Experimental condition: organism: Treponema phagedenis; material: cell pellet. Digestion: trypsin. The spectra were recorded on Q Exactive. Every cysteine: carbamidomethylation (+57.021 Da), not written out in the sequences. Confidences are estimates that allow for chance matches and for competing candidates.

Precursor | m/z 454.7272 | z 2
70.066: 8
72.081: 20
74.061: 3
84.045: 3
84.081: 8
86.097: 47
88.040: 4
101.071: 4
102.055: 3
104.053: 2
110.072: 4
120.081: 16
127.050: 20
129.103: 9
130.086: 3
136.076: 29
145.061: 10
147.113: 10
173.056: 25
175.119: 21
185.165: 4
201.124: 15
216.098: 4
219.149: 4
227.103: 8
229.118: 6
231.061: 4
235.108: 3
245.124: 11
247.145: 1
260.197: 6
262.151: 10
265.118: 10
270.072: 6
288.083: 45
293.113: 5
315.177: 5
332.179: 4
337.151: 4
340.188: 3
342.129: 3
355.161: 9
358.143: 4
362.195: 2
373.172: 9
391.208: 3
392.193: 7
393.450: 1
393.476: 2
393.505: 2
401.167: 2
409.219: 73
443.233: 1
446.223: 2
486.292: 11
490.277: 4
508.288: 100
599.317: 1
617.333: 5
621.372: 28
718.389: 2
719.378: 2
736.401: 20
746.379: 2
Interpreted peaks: 175.119 (y1 +R), 262.151 (y2 +S), 409.219 (y3 +F), 508.288 (y4 +V), 621.372 (y5 +L), 736.401 (y6 +D), 173.056 (b2 +GD), 288.083 (b3 +D), 401.167 (b4 +L), 245.124 (y2-NH3), 391.208 (y3-H2O), 392.193 (y3-NH3), 490.277 (y4-H2O), 718.389 (y6-H2O), 719.378 (y6-NH3), 270.072 (b3-H2O), 145.061 (a2), 373.172 (a4), 201.124 (internal DL-CO), 219.149 (internal VF-CO), 229.118 (internal DL), 231.061 (internal DD), 235.108 (internal FS), 247.145 (internal VF), 72.081 (V immonium), 86.097 (L/I immonium), 88.040 (D immonium), 120.081 (F immonium)
Putative peptide: GDDLVFSR
Est. probability: 99%
Mods: none
Elemental formula: C39H61N11O14
Monoisotopic mass: 907.4399 Da
Mass error: -0.1 ppm
Intensity explained: 71%
Bond coverage: 6 of 7
Observed mass: 907.440 Da
Residues whose order the peaks leave open: G1-D2